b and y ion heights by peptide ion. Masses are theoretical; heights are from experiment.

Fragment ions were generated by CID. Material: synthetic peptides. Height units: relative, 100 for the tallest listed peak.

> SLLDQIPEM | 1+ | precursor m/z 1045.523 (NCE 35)
314.207 1 b3
376.154 5 y3
429.234 4 b4
489.238 4 y4
557.293 7 b5
617.296 2 y5
670.377 100 b6
732.323 1 y6
767.430 2 b7
845.407 2 y7
896.472 6 b8
958.491 1 y8

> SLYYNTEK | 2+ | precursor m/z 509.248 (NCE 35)
147.113 1 y1
201.123 28 b2
246.127 1 y4(2+)
276.155 1 y2
364.187 10 b3
377.203 1 y3
409.190 19 y6(2+)
465.732 2 y7(2+)
491.246 8 y4
527.250 2 b4
641.293 1 b5
654.309 31 y5
742.341 1 b6
817.373 100 y6
871.383 1 b7
930.457 1 y7

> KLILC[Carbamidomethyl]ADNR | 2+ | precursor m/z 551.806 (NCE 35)
175.119 2 y1
238.117 1 y4(2+)
242.186 4 b2
289.162 72 y2
318.132 1 y5(2+)
355.270 10 b3
374.674 2 y6(2+)
404.189 3 y3
407.728 1 b7(2+)
431.216 1 y7(2+)
468.354 15 b4
475.226 8 y4
628.385 4 b5
635.257 34 y5
699.422 3 b6
748.341 45 y6
814.449 100 b7
861.425 53 y7
928.492 2 b8
974.509 36 y8

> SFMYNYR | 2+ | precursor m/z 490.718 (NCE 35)
175.119 2 y1
235.108 35 b2
308.148 1 y4(2+)
338.182 4 y2
366.148 12 b3
373.668 15 y5(2+)
447.202 4 y6(2+)
452.225 10 y3
529.212 4 b4
615.289 47 y4
643.254 2 b5
746.329 100 y5
806.318 1 b6
893.397 1 y6

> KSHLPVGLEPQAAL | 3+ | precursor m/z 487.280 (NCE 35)
203.139 2 y2
216.134 1 b2
274.176 1 y3
282.169 1 b5(2+)
331.703 1 b6(2+)
353.193 1 b3
402.235 1 y4
416.756 1 b8(2+)
466.277 1 b4
481.277 1 b9(2+)
499.287 1 y5
529.803 1 b10(2+)
563.330 1 b5
593.833 5 b11(2+)
622.854 1 y12(2+)
628.330 1 y6
629.351 38 b12(2+)
662.398 1 b6
664.870 100 b13(2+)
741.414 1 y7
798.436 1 y8
832.504 1 b8
961.547 1 b9
1186.658 1 b11

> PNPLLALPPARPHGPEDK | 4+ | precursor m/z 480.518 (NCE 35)
147.113 1 y1
212.103 2 b2
228.110 1 y6(3+)
260.461 1 y7(3+)
262.140 2 y2
273.132 1 y5(2+)
309.156 1 b3
336.174 1 y9(3+)
341.661 1 y6(2+)
368.525 1 y10(3+)
390.188 1 y7(2+)
391.182 1 y3
400.876 100 y11(3+)
422.240 1 b4
438.570 4 y12(3+)
458.938 2 b13(3+)
462.249 4 y13(3+)
468.238 1 y8(2+)
488.235 1 y4
499.944 1 y14(3+)
503.757 1 y9(2+)
510.296 1 b15(3+)
535.324 4 b5
537.639 1 y15(3+)
545.257 1 y5
569.990 19 y16(3+)
591.653 5 b17(3+)
600.810 73 y11(2+)
606.361 36 b6
619.374 1 b12(2+)
657.352 3 y12(2+)
682.315 1 y6
687.904 1 b13(2+)
692.870 2 y13(2+)
716.415 1 b14(2+)
719.445 20 b7
749.412 2 y14(2+)
779.368 1 y7
816.498 1 b8
829.462 1 b16(2+)
935.469 1 y8
1006.506 1 y9

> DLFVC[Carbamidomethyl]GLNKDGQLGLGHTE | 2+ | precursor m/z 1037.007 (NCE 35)
376.187 22 b3
386.167 11 y3
443.188 23 y4
456.233 1 y9(2+)
475.255 11 b4
513.746 1 y10(2+)
524.268 1 b9(2+)
556.273 14 y5
610.292 1 b11(2+)
613.294 51 y6
635.286 9 b5
674.322 8 b12(2+)
691.357 3 y13(2+)
692.307 13 b6
719.868 7 y14(2+)
726.378 39 y7
730.864 1 b13(2+)
759.375 5 b14(2+)
799.883 28 y15(2+)
805.391 25 b7
844.427 3 b16(2+)
849.417 48 y16(2+)
854.437 4 y8
911.458 94 y9
912.957 79 b17(2+)
919.434 11 b8
922.952 49 y17(2+)
963.481 97 b18(2+)
979.494 50 y18(2+)
1026.485 23 y10
1047.529 9 b9
1154.580 34 y11
1162.556 100 b10
1219.578 9 b11
1268.623 57 y12
1347.636 32 b12
1381.707 11 y13
1438.729 55 y14
1460.720 37 b13
1517.742 10 b14
1598.759 40 y15
1630.826 38 b15
1687.847 22 b16
1697.828 9 y16
1824.906 1 b17
1844.896 1 y17

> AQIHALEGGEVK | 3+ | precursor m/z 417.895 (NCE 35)
147.113 4 y1
188.116 1 y3(2+)
200.103 22 b2
216.626 1 y4(2+)
225.627 1 b4(2+)
245.137 7 y5(2+)
246.181 12 y2
261.145 2 b5(2+)
309.658 6 y6(2+)
313.187 3 b3
317.687 11 b6(2+)
366.200 3 y7(2+)
375.224 5 y3
382.208 30 b7(2+)
401.719 5 y8(2+)
410.719 3 b8(2+)
432.245 7 y4
439.230 1 b9(2+)
450.246 4 b4
470.248 15 y9(2+)
489.267 45 y5
503.751 9 b10(2+)
521.283 3 b5
526.790 100 y10(2+)
553.285 2 b11(2+)
590.820 13 y11(2+)
618.309 27 y6
634.367 9 b6
731.393 3 y7
763.410 4 b7
802.430 5 y8
820.431 1 b8
877.453 1 b9
939.489 1 y9
1006.495 1 b10